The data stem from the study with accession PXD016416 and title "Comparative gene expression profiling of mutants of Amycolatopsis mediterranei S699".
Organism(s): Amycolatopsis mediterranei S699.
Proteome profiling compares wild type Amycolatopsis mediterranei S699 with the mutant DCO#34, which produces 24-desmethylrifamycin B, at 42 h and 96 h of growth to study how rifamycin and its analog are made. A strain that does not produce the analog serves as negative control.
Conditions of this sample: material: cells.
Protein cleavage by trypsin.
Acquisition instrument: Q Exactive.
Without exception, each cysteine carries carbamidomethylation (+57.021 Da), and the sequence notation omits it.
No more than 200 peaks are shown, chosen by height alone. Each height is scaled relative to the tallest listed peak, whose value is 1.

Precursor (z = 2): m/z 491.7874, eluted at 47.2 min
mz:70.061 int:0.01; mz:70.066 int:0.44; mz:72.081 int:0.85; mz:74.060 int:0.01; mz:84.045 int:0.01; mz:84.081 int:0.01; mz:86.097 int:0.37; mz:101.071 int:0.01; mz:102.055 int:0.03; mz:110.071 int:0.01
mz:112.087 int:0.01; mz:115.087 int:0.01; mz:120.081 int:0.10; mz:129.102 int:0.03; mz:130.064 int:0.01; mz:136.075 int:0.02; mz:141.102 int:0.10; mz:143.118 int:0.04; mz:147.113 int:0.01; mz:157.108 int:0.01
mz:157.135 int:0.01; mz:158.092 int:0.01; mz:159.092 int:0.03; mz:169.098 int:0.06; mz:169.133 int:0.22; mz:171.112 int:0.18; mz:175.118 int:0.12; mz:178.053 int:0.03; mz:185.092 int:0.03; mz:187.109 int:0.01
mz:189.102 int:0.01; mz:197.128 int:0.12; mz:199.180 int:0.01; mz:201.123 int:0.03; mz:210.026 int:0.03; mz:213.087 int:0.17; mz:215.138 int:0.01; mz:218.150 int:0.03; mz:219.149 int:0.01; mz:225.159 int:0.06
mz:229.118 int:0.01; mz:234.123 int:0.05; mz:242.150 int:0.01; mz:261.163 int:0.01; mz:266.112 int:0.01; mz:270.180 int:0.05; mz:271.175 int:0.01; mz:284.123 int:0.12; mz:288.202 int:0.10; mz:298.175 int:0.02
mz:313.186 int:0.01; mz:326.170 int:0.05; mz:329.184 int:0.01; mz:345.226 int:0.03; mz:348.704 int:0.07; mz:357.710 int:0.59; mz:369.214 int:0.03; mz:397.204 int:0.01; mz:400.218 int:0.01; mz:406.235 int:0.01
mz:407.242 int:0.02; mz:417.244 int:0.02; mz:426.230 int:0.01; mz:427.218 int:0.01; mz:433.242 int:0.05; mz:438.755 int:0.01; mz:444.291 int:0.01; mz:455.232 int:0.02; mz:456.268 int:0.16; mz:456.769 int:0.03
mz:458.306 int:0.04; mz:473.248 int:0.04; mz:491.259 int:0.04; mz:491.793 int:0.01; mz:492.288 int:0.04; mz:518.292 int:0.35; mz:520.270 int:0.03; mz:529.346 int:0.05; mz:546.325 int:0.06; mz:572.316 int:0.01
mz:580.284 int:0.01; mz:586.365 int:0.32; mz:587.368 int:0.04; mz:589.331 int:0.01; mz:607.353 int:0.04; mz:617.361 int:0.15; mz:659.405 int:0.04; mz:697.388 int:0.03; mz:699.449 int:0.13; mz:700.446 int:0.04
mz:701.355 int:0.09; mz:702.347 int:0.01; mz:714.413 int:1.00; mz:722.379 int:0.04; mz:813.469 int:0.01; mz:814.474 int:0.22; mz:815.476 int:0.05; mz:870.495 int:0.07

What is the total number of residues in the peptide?
10 residues in total.

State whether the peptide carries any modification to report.
No, nothing to report.

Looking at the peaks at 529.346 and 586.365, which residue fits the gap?
The step is 57.019; glycine (G) has residue mass 57.021 and matches it.

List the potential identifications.
APDLGALAVR (99%)

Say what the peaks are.
70.07 Imm-P, 72.08 Imm-V, 86.10 Imm-L/I, 112.09 Imm-R-NH3, 141.10 a2+, 143.12 int LG-CO, 157.11 y1-H2O+, 158.09 y1-NH3+, 169.10 b2+, 171.11 int LG, 175.12 y1+, 185.09 int PD-CO, 201.12 int DL-CO, 213.09 int PD, 229.12 int DL, 242.15 int LGA, 266.11 b3-H2O+, 284.12 b3+, 313.19 int GALA, 326.17 int PDL, 345.23 y3+, 369.21 a4+, 397.20 b4+, 456.27 y9++, 456.77 y9++ isotope, 458.31 y4+, 529.35 y5+, 586.37 y6+, 587.37 y6+ isotope, 699.45 y7+, 700.45 y7+ isotope, 814.47 y8+, 815.48 y8+ isotope
Probable second peptide in the scan: RSQTVEIIISQAK [z=3] - 147.11 y1+, 218.15 y2+, 433.24 y4+, 473.25 b4+, 546.33 y5+, 572.32 b5+, 659.41 y6+, 701.36 b6+